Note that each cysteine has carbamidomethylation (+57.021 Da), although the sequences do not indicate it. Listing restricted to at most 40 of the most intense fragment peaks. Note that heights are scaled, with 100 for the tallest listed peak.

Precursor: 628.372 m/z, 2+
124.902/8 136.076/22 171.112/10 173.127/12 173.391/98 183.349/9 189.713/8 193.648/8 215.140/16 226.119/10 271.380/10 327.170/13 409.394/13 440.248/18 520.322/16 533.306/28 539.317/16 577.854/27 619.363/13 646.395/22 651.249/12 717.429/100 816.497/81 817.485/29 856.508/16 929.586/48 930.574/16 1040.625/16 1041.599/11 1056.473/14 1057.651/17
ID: TPQLVAITGSLR (99%)
PTMs: none | Share of listed intensity explained: 61% | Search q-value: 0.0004 | Precursor neutral mass: 1254.729 Da | Residues whose order the peaks leave open: T8-R12
Peak annotations: [(171.11, "a2"), (215.14, "int. IT"), (226.12, "int. PQ"), (327.17, "b3"), (440.25, "b4"), (520.32, "y10-H2O^2"), (533.31, "y5"), (539.32, "b5"), (577.85, "y11^2"), (619.36, "p-H2O^2"), (646.40, "y6"), (717.43, "y7"), (816.50, "y8"), (929.59, "y9"), (1040.63, "y10-NH3"), (1057.65, "y10")]

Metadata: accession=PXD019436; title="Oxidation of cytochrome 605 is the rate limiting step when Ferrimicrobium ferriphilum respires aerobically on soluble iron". The sample was obtained from Ferrimicrobium acidiphilum DSM 19497. Experimental condition: run type: fraction series; strain: DSM 19497; material: cells; fraction: basic reverse phase fraction 03. Proteins were digested with trypsin. Acquired on Orbitrap Fusion with HCD.